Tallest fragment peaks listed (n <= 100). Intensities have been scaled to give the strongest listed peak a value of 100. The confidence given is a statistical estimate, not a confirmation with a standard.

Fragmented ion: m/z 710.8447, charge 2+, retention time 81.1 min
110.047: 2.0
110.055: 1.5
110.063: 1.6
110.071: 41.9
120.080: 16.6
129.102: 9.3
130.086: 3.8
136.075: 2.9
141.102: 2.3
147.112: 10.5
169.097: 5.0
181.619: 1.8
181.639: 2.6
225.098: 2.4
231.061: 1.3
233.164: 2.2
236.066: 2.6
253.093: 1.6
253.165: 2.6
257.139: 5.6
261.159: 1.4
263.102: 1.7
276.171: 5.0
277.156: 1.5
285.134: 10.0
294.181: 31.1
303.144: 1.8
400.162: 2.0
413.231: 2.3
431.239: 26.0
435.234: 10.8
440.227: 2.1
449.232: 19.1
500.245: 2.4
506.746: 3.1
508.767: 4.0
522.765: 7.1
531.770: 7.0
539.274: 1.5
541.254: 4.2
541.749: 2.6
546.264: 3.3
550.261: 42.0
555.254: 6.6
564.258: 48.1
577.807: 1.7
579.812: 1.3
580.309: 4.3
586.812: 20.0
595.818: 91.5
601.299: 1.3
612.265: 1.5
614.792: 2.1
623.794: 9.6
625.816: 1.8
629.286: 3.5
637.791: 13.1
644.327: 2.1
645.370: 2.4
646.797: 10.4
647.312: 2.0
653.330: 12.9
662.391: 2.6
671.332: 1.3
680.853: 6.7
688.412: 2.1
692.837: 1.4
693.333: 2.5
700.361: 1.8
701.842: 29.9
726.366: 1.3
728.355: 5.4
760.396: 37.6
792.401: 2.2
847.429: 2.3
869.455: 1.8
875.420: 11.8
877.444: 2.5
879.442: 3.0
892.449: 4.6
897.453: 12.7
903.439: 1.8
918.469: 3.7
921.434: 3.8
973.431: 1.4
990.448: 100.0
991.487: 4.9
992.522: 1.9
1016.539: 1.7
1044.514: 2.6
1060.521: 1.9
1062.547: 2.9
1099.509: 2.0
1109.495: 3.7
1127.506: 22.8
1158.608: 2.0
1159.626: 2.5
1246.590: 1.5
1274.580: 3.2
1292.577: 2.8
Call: DDIREVFDHFK
Confidence: 99%
Lower-ranked matches: -
Modified residues: none
Formula: C64H93N17O20
Theoretical neutral mass: 1419.6783 Da
Precursor error: -2.4 ppm
Cleavages seen: 10 of 10
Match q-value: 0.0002
Precursor neutral mass: 1419.675 Da
Specificity: one end was not made by the enzyme
Peak annotations:
m/z 990.448: b8
m/z 595.818: y9(2+)
m/z 564.258: b9(2+)
m/z 110.071: imm(H)
m/z 294.181: y2
m/z 701.842: parent-H2O(2+)
m/z 431.239: y3
m/z 1127.506: b9
m/z 586.812: y9-H2O(2+)
m/z 120.080: imm(F)
m/z 637.791: b10(2+)
m/z 653.330: y10(2+)
m/z 875.420: b7
m/z 147.112: y1
m/z 285.134: internal-HF
m/z 129.102: y1-H2O
m/z 555.254: b9-H2O(2+)
m/z 257.139: internal-HF-CO
m/z 728.355: b6
m/z 276.171: y2-H2O
m/z 130.086: y1-NH3
m/z 1109.495: b9-H2O
m/z 629.286: b5
m/z 546.264: y4
m/z 1274.580: b10
m/z 693.333: y5
m/z 500.245: b4
m/z 225.098: internal-DH-CO
m/z 413.231: y3-H2O
m/z 847.429: a7
m/z 792.401: y6
m/z 644.327: y10-H2O(2+)
m/z 1099.509: a9
m/z 400.162: internal-FDH
m/z 1060.521: y8-NH3
m/z 903.439: y7-H2O
m/z 700.361: a6
m/z 263.102: internal-FD
m/z 253.093: internal-DH
m/z 539.274: y8(2+)
m/z 612.265: b5-NH3
m/z 277.156: y2-NH3
m/z 973.431: b8-NH3
m/z 231.061: b2

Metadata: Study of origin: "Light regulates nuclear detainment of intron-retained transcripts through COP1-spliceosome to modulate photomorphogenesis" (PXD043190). The sample material stems from Arabidopsis thaliana. Recorded for this sample: genotype: DCS2 overexpression (YFP tag); treatment: immunoprecipitation bait DCS2 (YFP tag). Cleavage enzyme: trypsin. Fragmentation was carried out by HCD, with Orbitrap Fusion as the instrument.